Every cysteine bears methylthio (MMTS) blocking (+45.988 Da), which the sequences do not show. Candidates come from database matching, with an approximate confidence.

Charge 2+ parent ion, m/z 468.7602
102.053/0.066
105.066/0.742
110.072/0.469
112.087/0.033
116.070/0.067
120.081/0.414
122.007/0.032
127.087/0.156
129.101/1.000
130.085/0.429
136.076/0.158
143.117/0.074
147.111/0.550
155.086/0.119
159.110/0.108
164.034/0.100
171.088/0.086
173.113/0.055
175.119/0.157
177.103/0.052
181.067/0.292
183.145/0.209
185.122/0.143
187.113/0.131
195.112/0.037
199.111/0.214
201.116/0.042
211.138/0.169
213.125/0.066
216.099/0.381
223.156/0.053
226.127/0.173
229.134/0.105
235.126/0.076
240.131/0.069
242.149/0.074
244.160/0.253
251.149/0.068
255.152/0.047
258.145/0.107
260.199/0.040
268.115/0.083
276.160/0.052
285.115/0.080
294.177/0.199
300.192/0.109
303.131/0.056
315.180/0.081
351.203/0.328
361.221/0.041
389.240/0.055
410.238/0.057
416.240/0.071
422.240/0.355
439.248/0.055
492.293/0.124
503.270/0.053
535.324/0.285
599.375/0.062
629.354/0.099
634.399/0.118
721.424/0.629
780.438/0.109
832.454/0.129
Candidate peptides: {"SQSVLAGFK": 0.99}
Mods: none
Formula: C42H69N11O13
Calculated monoisotopic mass: 935.5076 Da
Error: -1.9 ppm
Matched intensity: 48%
Cleavages seen: 7 of 8
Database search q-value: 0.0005
Protein's organism: Campylobacter jejuni
Measured neutral mass: 935.506 Da
Order taken from the database: S1-Q2
Explained peaks: {"147.111": "y1", "294.177": "y2", "351.203": "y3", "422.240": "y4", "535.324": "y5", "634.399": "y6", "721.424": "y7", "361.221": "y7++", "216.099": "b2", "303.131": "b3", "129.101": "y1-H2O", "130.085": "y1-NH3", "832.454": "y8-NH3", "416.240": "y8-H2O++", "285.115": "b3-H2O", "242.149": "internal-LAG", "300.192": "internal-SVL", "120.081": "immonium F"}

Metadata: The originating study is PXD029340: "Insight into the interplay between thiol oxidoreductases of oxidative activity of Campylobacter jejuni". Source species: Campylobacter jejuni subsp. jejuni 81116. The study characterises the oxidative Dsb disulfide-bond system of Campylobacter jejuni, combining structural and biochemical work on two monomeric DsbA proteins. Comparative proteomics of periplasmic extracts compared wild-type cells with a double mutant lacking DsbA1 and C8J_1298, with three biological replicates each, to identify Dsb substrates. Experimental condition: strain: 81116; genome: CP000814; material: cells; extract: periplasmic proteins (osmotic shock, TCA precipitation); medium: BHI with 5% fetal bovine serum; time: 16-18 h; setting: microaerobic, 37 °C. Digestion was done with trypsin. The instrument used was Q Exactive.